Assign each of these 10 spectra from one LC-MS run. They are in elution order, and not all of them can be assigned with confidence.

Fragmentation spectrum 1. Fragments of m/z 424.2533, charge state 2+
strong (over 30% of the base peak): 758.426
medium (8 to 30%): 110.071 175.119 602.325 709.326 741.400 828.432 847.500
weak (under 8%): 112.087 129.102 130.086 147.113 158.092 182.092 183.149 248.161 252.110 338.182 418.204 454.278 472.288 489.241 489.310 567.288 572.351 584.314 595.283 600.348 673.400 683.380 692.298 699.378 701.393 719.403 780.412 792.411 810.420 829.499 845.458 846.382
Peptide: RTITQTK
Assignment confidence: 45%
Observed mass: 846.492 Da
What each peak is: 112.09 -> imm. R-NH3; 129.10 -> y1-H2O; 130.09 -> y1-NH3; 147.11 -> y1; 248.16 -> y2; 454.28 -> b4-H2O; 472.29 -> b4; 572.35 -> a5; 600.35 -> b5; 673.40 -> a6; 683.38 -> b6-H2O; 701.39 -> b6; 847.50 -> prec

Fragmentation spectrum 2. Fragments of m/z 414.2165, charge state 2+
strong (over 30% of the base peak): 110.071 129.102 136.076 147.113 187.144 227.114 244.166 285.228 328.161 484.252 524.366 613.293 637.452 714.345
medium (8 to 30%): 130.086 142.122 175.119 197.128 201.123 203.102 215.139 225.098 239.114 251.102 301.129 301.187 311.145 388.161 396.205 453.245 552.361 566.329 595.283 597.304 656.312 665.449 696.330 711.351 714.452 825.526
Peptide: ITEGVTHA
Assignment confidence: 99%
Cleavages seen: 5 of 7 | Observed mass: 826.418 Da | Order taken from the database: G4-V5, H7-A8
What each peak is: 110.07 -> imm. H; 187.14 -> a2; 197.13 -> b2-H2O; 215.14 -> b2; 227.11 -> y2; 328.16 -> y3; 484.25 -> y5; 595.28 -> y6-H2O; 613.29 -> y6; 696.33 -> y7-H2O; 714.35 -> y7

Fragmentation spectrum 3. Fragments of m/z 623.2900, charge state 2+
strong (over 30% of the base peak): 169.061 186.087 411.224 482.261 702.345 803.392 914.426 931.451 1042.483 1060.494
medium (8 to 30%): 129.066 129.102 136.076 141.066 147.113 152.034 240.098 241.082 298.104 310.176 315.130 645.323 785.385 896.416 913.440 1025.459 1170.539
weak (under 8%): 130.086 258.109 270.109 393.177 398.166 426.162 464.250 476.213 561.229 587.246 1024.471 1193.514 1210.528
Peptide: GQEQTGYATYK
Assignment confidence: 99%
Cleavages seen: 9 of 10 | Observed mass: 1244.565 Da | Order taken from the database: G1-Q2
What each peak is: 129.10 -> y1-H2O; 130.09 -> y1-NH3; 136.08 -> imm. Y; 147.11 -> y1; 169.06 -> b2-NH3; 186.09 -> b2; 240.10 -> internal QE-H2O; 258.11 -> internal QE; 298.10 -> b3-NH3; 310.18 -> y2; 315.13 -> b3; 393.18 -> internal TGYA; 411.22 -> y3; 426.16 -> b4-NH3; 464.25 -> y4-H2O; 482.26 -> y4; 645.32 -> y5; 702.35 -> y6; 785.39 -> y7-H2O; 803.39 -> y7; 913.44 -> y8-H2O; 914.43 -> y8-NH3; 931.45 -> y8; 1042.48 -> y9-H2O; 1060.49 -> y9; 1170.54 -> y10-H2O

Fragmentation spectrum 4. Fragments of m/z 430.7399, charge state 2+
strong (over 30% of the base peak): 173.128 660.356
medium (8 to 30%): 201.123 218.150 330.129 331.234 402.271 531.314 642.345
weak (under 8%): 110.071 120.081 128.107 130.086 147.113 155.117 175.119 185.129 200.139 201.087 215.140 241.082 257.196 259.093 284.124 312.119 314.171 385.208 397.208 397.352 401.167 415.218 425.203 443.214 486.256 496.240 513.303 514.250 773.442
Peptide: SIEEALAK
Assignment confidence: 99%
Cleavages seen: 7 of 7 | Observed mass: 859.465 Da | Order taken from the database: none
What each peak is: 130.09 -> y1-NH3; 147.11 -> y1; 173.13 -> a2; 185.13 -> internal AL; 200.14 -> y2-H2O; 201.09 -> internal EA; 201.12 -> b2; 218.15 -> y2; 241.08 -> internal EE-H2O; 259.09 -> internal EE; 312.12 -> internal EEA-H2O; 314.17 -> internal EAL; 330.13 -> internal EEA; 331.23 -> y3; 385.21 -> internal EALA; 402.27 -> y4; 443.21 -> internal IEEA; 513.30 -> y5-H2O; 531.31 -> y5; 642.35 -> y6-H2O; 660.36 -> y6; 773.44 -> y7

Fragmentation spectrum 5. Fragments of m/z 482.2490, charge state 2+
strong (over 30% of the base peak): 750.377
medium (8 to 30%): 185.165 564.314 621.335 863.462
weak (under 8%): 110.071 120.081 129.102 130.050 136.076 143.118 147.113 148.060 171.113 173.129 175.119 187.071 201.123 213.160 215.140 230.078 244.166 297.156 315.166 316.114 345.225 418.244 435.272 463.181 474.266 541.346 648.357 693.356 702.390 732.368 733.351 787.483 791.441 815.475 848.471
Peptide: GDGIFEGIR
Assignment confidence: 90%
Cleavages seen: 6 of 8 | Observed mass: 962.483 Da | Order taken from the database: G1-D2, G7-I8
What each peak is: 120.08 -> imm. F; 175.12 -> y1; 230.08 -> b3; 345.23 -> y3; 474.27 -> y4; 621.34 -> y5; 791.44 -> y7

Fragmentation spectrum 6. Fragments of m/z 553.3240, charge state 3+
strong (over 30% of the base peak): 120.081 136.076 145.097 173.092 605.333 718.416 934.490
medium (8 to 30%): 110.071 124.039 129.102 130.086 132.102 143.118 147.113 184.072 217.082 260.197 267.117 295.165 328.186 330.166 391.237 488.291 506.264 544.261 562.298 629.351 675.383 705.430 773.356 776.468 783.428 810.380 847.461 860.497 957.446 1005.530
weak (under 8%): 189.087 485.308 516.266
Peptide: GIAHHLPGVAGFLLQK
Assignment confidence: 90%
Cleavages seen: 6 of 15 | Observed mass: 1656.950 Da | Order taken from the database: G1-H5, P7-G8, G11-Q15
What each peak is: 110.07 -> imm. H; 120.08 -> imm. F; 129.10 -> y1-H2O; 130.09 -> y1-NH3; 143.12 -> a2; 147.11 -> y1; 516.27 -> b5; 629.35 -> b6; 705.43 -> y6; 776.47 -> y7; 783.43 -> b8

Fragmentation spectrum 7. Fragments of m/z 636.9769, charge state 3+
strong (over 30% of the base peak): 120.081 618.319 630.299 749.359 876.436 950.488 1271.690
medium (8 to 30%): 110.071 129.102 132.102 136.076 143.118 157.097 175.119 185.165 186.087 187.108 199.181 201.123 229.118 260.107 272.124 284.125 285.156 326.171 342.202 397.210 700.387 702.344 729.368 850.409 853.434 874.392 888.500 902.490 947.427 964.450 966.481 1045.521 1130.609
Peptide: EVGQLAAEFNTMTDNLR
Assignment confidence: 90%
Cleavages seen: 6 of 16 | Observed mass: 1907.909 Da | Order taken from the database: E1-V2, G3-F9, T13-L16
What each peak is: 120.08 -> imm. F; 175.12 -> y1; 201.12 -> a2; 229.12 -> b2; 272.12 -> internal AAE; 285.16 -> internal VGQ; 618.32 -> y5; 749.36 -> y6; 850.41 -> y7; 947.43 -> y8-NH3; 964.45 -> y8

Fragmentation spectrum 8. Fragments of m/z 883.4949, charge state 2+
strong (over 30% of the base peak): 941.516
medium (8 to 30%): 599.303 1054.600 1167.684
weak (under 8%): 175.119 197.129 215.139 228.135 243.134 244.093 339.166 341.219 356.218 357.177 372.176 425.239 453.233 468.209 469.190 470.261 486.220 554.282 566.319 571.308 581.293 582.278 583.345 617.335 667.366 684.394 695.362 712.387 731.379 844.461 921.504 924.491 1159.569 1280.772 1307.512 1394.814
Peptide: EIENLLIPLNTGGQVR
Assignment confidence: 99%
Cleavages seen: 10 of 15 | Observed mass: 1764.975 Da | Order taken from the database: E1-I2, T11-V15
What each peak is: 175.12 -> y1; 215.14 -> a2; 228.14 -> internal NL; 243.13 -> b2; 244.09 -> internal EN; 339.17 -> internal IEN-H2O; 341.22 -> internal NLL; 357.18 -> internal IEN; 372.18 -> b3; 468.21 -> b4-H2O; 469.19 -> b4-NH3; 470.26 -> internal IENL; 486.22 -> b4; 571.31 -> a5; 581.29 -> b5-H2O; 582.28 -> b5-NH3; 599.30 -> b5; 617.34 -> y6; 684.39 -> a6; 695.36 -> b6-NH3; 712.39 -> b6; 731.38 -> y7; 844.46 -> y8; 924.49 -> y9-NH3; 941.52 -> y9; 1054.60 -> y10; 1167.68 -> y11; 1280.77 -> y12; 1394.81 -> y13

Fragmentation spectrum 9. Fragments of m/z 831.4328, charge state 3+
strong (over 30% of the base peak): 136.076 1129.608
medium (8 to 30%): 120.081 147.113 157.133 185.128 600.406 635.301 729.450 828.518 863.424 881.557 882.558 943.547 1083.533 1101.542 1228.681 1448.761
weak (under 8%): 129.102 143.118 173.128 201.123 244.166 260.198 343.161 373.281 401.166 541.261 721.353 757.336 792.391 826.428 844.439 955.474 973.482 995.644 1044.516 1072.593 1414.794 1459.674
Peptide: AIADATSLTEAGYVGEDVENILLK
Assignment confidence: 70%
Other candidates: AIADATSLTEAGYVGEDVENIILK [30%]
The sequence fits with Ile and with Leu.
Observed mass: 2491.277 Da
What each peak is (top candidate): 129.10 -> y1-H2O; 136.08 -> imm. Y; 147.11 -> y1; 157.13 -> a2; 173.13 -> internal SL-CO; 185.13 -> b2; 201.12 -> internal SL; 260.20 -> y2; 343.16 -> internal VEN; 373.28 -> y3; 401.17 -> internal VGED; 600.41 -> y5; 729.45 -> y6; 826.43 -> b9-H2O; 828.52 -> y7; 844.44 -> b9; 943.55 -> y8; 955.47 -> b10-H2O; 973.48 -> b10; 1044.52 -> b11; 1072.59 -> y9; 1083.53 -> b12-H2O; 1101.54 -> b12; 1129.61 -> y10; 1228.68 -> y11; 1448.76 -> y13

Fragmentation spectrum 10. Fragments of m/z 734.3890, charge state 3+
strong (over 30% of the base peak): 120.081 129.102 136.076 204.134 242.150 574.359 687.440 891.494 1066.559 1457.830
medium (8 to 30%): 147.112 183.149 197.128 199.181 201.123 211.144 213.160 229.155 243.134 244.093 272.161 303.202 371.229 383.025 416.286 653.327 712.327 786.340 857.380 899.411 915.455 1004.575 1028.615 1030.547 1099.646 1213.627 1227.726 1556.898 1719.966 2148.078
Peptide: N[Deamidated]GAQIAVDEINALGGIQFELK
Assignment confidence: 85%
Cleavages seen: 5 of 20 | Observed mass: 2200.145 Da | Order taken from the database: N1-A3, Q4-E9, I10-A12, G14-L20
What each peak is: 120.08 -> imm. F; 129.10 -> y1-H2O; 147.11 -> y1; 242.15 -> internal ALG; 244.09 -> b3; 371.23 -> y3-H2O; 891.49 -> y8; 899.41 -> b9; 1004.58 -> y9

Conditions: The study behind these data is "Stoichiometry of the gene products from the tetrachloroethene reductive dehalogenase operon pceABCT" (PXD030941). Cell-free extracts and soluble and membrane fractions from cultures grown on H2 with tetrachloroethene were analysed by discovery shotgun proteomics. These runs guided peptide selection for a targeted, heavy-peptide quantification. Proteins were cut into peptides with trypsin. The peptides were measured on Orbitrap Exploris 480.